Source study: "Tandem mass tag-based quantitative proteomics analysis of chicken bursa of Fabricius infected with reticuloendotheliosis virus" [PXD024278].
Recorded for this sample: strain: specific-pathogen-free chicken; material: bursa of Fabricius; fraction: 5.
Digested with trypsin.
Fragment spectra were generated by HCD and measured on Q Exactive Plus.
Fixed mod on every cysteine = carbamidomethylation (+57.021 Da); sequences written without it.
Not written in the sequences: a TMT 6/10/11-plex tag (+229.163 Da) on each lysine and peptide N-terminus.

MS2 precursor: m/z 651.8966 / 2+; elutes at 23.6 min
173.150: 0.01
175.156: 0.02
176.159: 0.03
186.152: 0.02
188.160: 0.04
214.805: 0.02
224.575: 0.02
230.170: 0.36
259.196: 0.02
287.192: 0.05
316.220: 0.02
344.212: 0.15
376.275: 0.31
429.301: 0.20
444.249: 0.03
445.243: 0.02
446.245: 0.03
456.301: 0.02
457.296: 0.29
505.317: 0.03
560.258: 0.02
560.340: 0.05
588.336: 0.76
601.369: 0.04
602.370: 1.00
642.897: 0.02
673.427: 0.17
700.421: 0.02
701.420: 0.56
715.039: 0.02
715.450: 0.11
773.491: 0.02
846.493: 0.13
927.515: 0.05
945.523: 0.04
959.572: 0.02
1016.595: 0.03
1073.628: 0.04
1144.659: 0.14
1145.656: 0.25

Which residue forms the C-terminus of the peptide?
K, lysine.

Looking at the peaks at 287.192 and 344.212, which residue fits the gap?
The two peaks differ by 57.020; this matches glycine (G), residue mass 57.021.

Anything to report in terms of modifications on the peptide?
No, there is none to report.

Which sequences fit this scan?
GGIMIPEK - 99%

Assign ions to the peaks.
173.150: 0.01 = none
175.156: 0.02 = none
176.159: 0.03 = none
186.152: 0.02 = none
188.160: 0.04 = none
214.805: 0.02 = none
224.575: 0.02 = none
230.170: 0.36 = cleaved tag
259.196: 0.02 = a1
287.192: 0.05 = b1
316.220: 0.02 = a2
344.212: 0.15 = b2
376.275: 0.31 = y1
429.301: 0.20 = a3
444.249: 0.03 = none
445.243: 0.02 = none
446.245: 0.03 = none
456.301: 0.02 = none
457.296: 0.29 = b3
505.317: 0.03 = y2
560.258: 0.02 = none
560.340: 0.05 = a4
588.336: 0.76 = b4
601.369: 0.04 = none
602.370: 1.00 = y3
642.897: 0.02 = none
673.427: 0.17 = a5
700.421: 0.02 = none
701.420: 0.56 = b5
715.039: 0.02 = none
715.450: 0.11 = y4
773.491: 0.02 = none
846.493: 0.13 = y5
927.515: 0.05 = b7
945.523: 0.04 = none
959.572: 0.02 = y6
1016.595: 0.03 = y7
1073.628: 0.04 = none
1144.659: 0.14 = none
1145.656: 0.25 = none

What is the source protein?
10 kDa heat shock protein, mitochondrial (HSPE1, A0A8V0YR61), residues 173 to 180; the same sequence is also encoded elsewhere (other genes: 1).

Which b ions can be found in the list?
b1, b2, b3, b4, b5 and b7.

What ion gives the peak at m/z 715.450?
The identity of the m/z 715.450 peak is y4: the last 4 residues (IPEK), charge 1+.